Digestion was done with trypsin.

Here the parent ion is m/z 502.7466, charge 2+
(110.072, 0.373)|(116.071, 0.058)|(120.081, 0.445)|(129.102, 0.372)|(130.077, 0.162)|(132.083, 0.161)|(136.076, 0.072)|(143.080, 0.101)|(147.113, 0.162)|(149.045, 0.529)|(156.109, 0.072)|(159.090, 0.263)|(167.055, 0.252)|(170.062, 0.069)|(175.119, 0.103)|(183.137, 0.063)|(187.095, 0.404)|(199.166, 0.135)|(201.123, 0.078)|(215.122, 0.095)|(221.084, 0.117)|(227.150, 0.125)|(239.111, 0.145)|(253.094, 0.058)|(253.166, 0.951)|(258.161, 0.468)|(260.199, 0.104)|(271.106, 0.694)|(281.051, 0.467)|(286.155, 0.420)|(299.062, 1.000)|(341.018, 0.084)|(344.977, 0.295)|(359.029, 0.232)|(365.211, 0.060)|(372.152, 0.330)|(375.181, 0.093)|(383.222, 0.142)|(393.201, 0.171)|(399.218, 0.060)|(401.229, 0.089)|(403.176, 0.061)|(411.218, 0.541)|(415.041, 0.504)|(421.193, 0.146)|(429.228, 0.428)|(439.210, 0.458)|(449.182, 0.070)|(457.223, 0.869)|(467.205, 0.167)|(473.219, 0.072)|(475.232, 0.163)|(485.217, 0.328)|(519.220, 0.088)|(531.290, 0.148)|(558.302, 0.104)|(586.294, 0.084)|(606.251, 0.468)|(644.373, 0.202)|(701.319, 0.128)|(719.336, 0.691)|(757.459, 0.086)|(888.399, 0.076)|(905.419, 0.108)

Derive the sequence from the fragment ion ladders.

Precursor m/z 502.7466, charge 2+, neutral mass 1003.479 Da.

y series | from C-terminus | start H2O + H+ (19.018):
y2 271.106: +252.088 = perhaps D + H (order unknown)
y3 372.152: +101.046 = T
y4 519.220: +147.068 = F
y5 606.251: +87.031 = S
y6 719.336: +113.085 = L/I
y7 905.419: +186.083 = W
Delta mass, final y ion to intact peptide (MH+): 99.07 = V

Partial sequence: VWLSFT{252.088}. Any L could be I.

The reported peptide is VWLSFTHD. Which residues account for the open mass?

- HD: calculated 252.086, observed 252.088
Whole peptide: calculated 1003.476 Da, measured 1003.479.

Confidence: very high, 99%
Fragment assignments:
m/z 110.072: Imm-H
m/z 120.081: Imm-F
m/z 159.090: Imm-W
m/z 253.094: y2-H2O
m/z 258.161: a2
m/z 271.106: y2
m/z 286.155: b2
m/z 372.152: y3
m/z 519.220: y4
m/z 606.251: y5
m/z 701.319: y6-H2O
m/z 719.336: y6
m/z 905.419: y7